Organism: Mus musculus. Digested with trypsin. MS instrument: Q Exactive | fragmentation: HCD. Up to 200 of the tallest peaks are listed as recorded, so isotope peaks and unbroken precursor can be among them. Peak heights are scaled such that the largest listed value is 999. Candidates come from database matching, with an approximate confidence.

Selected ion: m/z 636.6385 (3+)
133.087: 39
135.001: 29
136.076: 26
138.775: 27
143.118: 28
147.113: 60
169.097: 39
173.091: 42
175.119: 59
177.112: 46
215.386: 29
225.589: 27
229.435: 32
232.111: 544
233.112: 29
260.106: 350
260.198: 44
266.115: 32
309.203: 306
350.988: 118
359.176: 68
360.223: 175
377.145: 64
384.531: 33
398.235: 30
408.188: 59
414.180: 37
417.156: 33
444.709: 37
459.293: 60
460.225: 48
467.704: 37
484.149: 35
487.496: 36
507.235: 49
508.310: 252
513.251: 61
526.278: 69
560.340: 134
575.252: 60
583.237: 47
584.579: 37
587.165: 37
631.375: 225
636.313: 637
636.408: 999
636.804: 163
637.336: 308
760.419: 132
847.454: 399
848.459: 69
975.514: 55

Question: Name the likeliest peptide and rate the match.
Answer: C(cam)VVTAEDGTQSEATVNVK
P(correct): 99%

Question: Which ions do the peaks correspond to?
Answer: 147.113 y1, 360.223 y3, 459.293 y4, 560.340 y5, 631.375 y6, 760.419 y7, 847.454 y8, 975.514 y9, 260.106 b2, 359.176 b3, 460.225 b4, 513.251 b5-H2O, 232.111 a2, 173.091 int TA, 233.112 a2 13C, 848.459 y8 13C